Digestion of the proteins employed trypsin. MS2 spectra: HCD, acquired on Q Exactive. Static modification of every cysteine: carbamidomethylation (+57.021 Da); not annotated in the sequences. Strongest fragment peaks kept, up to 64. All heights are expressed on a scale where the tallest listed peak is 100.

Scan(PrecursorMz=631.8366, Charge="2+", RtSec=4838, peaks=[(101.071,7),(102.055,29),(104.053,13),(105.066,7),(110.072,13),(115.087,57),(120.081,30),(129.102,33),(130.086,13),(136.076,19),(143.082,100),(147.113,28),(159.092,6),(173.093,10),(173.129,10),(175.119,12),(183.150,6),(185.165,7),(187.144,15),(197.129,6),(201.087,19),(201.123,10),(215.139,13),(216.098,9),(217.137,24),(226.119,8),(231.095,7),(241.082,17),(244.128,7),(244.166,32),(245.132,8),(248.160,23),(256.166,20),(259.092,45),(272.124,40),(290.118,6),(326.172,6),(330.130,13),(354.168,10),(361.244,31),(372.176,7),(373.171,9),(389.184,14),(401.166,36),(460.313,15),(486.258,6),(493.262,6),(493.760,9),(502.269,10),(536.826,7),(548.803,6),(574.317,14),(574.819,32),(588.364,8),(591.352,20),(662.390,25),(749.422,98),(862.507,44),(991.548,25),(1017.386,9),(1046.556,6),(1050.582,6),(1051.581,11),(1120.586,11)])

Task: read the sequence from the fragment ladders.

A neutral mass of 1261.659 Da follows from the precursor at m/z 631.8366 with charge 2+.

y ladder from the C-terminus, baseline water + proton = 19.018:
y1 147.113: +128.095 = K
y2 248.160: +101.047 = T
y3 361.244: +113.084 = L/I
y4 460.313: +99.069 = V
y5 591.352: +131.039 = M
y6 662.390: +71.038 = A
y7 749.422: +87.032 = S
y8 862.507: +113.085 = L/I
y9 991.548: +129.041 = E
y10 1120.586: +129.038 = E
Delta (MH+ - last y): 142.08 = maybe A + A

b series, N-terminal end first, starting from the mass of a proton (1.007):
b2 143.082: +142.075 = maybe A + A
b3 272.124: +129.042 = E
b4 401.166: +129.042 = E

That gives [142.075 Da]EELSAMVLTK; these steps do not settle the rest. Any L could be I.

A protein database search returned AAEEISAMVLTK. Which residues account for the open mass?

- AA: calculated 142.074, observed 142.075
Whole peptide: calculated 1261.659 Da, measured 1261.659.

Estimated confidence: high, 99%
Peak labels: 102.055 is imm E, 104.053 is imm M, 115.087 is a2, 129.102 is y1-H2O, 130.086 is y1-NH3, 143.082 is b2, 147.113 is y1, 173.093 is internal AE-CO, 173.129 is internal IS-CO, 187.144 is internal LT-CO, 197.129 is internal LT-H2O, 201.087 is internal AE, 201.123 is internal IS, 215.139 is internal LT, 231.095 is internal EE-CO, 241.082 is internal EE-H2O, 244.128 is a3, 248.160 is y2, 259.092 is internal EE, 272.124 is b3, 290.118 is internal SAM, 330.130 is internal AEE, 354.168 is internal EEI-H2O, 361.244 is y3, 372.176 is internal EEI, 373.171 is a4, 389.184 is internal SAMV, 401.166 is b4, 460.313 is y4, 591.352 is y5, 662.390 is y6, 749.422 is y7, 862.507 is y8, 991.548 is y9, 1120.586 is y10